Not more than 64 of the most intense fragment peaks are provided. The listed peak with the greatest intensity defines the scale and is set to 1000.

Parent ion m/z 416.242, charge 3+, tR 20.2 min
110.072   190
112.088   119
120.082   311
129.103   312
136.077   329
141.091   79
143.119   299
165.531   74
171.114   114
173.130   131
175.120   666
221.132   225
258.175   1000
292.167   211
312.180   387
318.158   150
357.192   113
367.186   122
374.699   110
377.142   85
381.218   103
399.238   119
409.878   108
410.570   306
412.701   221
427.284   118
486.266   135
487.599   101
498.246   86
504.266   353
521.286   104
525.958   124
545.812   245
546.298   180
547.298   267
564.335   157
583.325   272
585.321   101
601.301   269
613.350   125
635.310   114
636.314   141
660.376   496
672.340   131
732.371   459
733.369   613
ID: RAEFLDALRR [almost certain]
Calculated mass: 1245.6942 Da | Protein: Aldehyde dehydrogenase family (DEACI_1969, A0A8S0VWW3) | Protein positions: 80-89 | Protein's organism: Acididesulfobacillus acetoxydans | Precursor neutral mass: 1245.704 Da | Stretches of unproven order: A2-E3, L5-D6, A7-R9
Fragment annotation:
110.072   190 <?>
112.088   119 <imm R-NH3>
120.082   311 <imm F>
129.103   312 <?>
136.077   329 <?>
141.091   79 <?>
143.119   299 <?>
165.531   74 <?>
171.114   114 <?>
173.130   131 <?>
175.120   666 <y1>
221.132   225 <?>
258.175   1000 <y4^2>
292.167   211 <?>
312.180   387 <?>
318.158   150 <?>
357.192   113 <b3>
367.186   122 <?>
374.699   110 <?>
377.142   85 <?>
381.218   103 <?>
399.238   119 <?>
409.878   108 <?>
410.570   306 <p-NH3^3>
412.701   221 <?>
427.284   118 <y3-NH3>
486.266   135 <?>
487.599   101 <?>
498.246   86 <?>
504.266   353 <b4>
521.286   104 <?>
525.958   124 <?>
545.812   245 <y9^2>
546.298   180 <?>
547.298   267 <?>
564.335   157 <?>
583.325   272 <?>
585.321   101 <?>
601.301   269 <?>
613.350   125 <y5-NH3>
635.310   114 <?>
636.314   141 <?>
660.376   496 <?>
672.340   131 <?>
732.371   459 <b6>
733.369   613 <?>
Probably co-isolated: SLREDALKLHADHR [z=4] - 312.18 y2; 498.25 y4; 601.30 b5; 635.31 y5; 672.34 b6

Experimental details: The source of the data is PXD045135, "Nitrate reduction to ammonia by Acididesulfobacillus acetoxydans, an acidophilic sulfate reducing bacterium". Organism: Acididesulfobacillus acetoxydans. Sample details: strain: DSM 29876; material: cells; medium: anoxic basal medium with glycerol and yeast extract; time: mid-exponential phase; treatment: nitrate as electron acceptor (20 mM nitrate). The digest was prepared with trypsin. Acquired on Orbitrap Exploris 480 with HCD.